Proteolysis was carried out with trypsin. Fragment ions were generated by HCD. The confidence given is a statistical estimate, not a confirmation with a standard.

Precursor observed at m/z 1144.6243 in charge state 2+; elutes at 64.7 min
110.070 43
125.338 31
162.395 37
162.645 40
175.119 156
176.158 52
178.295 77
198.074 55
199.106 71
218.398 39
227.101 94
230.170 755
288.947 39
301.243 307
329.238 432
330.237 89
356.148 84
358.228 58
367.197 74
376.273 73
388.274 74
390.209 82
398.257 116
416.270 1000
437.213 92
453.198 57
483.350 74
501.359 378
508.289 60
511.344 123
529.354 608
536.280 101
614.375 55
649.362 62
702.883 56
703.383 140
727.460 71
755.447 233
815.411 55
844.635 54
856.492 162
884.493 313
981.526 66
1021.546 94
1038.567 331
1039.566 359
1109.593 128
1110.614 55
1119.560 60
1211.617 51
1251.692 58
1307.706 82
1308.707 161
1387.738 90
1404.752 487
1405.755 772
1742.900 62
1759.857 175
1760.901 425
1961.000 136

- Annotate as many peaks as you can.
  175.119  y1 +R
390.209  y4 +ASG
1038.567  y10
1307.706  y13 +PTA
1404.752  y14 +P
702.883  y14++
329.238  b1 +[TMT6plex]-V
416.270  b2 +S
529.354  b3 +L
755.447  b5 +PE
884.493  b6 +E
1021.546  y10-NH3
1387.738  y14-NH3
398.257  b2-H2O
511.344  b3-H2O
301.243  a1
388.274  a2
501.359  a3
856.492  a6
199.106  int PT
227.101  int PE
356.148  int PEE
367.197  int PPTA
437.213  int PPQN
453.198  int PEEP
536.280  int PPQNV
649.362  int PPQNVI
230.170  whole tag
1039.566  y10 isotope
1405.755  y14 isotope

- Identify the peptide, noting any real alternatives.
  [TMT6plex]-VSLPEEPPTAPPQNVIASGR
Conf.: 0.99

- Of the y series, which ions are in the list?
  y1, y4, y10, y13 and y14.

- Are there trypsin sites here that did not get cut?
  No.